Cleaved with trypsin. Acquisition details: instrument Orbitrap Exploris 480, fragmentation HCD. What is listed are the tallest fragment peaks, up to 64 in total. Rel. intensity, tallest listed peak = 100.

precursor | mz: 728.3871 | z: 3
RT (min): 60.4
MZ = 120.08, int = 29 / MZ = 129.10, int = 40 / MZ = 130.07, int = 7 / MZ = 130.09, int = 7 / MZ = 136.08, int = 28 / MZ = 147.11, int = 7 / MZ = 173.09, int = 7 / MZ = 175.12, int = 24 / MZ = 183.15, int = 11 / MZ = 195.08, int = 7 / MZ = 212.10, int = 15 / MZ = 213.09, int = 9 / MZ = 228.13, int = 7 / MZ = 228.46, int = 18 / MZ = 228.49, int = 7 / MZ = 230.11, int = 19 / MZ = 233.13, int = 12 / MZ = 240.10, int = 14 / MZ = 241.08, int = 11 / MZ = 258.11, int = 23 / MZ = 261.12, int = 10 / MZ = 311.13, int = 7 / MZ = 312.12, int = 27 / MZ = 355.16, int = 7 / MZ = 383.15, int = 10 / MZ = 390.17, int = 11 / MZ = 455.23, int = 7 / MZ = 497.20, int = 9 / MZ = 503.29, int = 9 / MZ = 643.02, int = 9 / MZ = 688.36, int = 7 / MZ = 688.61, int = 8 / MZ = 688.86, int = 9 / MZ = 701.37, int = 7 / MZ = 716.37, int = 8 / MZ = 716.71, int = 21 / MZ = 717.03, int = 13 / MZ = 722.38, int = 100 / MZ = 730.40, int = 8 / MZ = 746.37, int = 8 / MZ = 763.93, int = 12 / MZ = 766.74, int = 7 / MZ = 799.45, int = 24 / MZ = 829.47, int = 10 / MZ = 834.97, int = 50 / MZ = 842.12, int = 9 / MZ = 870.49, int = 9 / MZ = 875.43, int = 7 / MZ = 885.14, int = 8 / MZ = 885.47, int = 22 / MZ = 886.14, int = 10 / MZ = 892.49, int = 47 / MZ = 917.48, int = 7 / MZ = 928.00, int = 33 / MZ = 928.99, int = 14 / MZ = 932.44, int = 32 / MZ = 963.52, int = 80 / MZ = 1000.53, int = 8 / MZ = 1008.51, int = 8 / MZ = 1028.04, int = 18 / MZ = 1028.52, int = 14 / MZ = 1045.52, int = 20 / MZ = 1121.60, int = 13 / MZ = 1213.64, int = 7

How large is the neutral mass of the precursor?
Applying (m/z − 1.00728) × 3 yields 2182.139 Da.

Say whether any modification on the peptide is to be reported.
No reportable modification.

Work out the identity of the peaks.
175.12,y1 +R
503.29,y4 +KAE
746.37,y6 +NE
932.44,y8 +GE
1045.52,y9 +I
763.93,y13++
799.45,y14++ +A
834.97,y15++ +A
892.49,y16++ +D
928.00,y17++ +A
963.52,y18++ +A
1028.04,y19++ +E
258.11,b2 +QE
240.10,b2-H2O
241.08,b2-NH3
311.13,b3-H2O
312.12,b3-NH3
383.15,b4-NH3
497.20,b5-H2O
455.23,b9-NH3++
1008.51,b10-NH3
1121.60,b11-NH3
230.11,a2
722.38,parent-H2O+++

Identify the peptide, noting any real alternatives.
QEAADAALRVLIGENEKAER - 99%

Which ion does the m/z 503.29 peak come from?
The signal at m/z 503.29 is annotated y4: the last 4 residues (KAER), charge 1+.

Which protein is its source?
Double-stranded RNA-specific adenosine deaminase (ADAR, P55265), residues 782 to 801.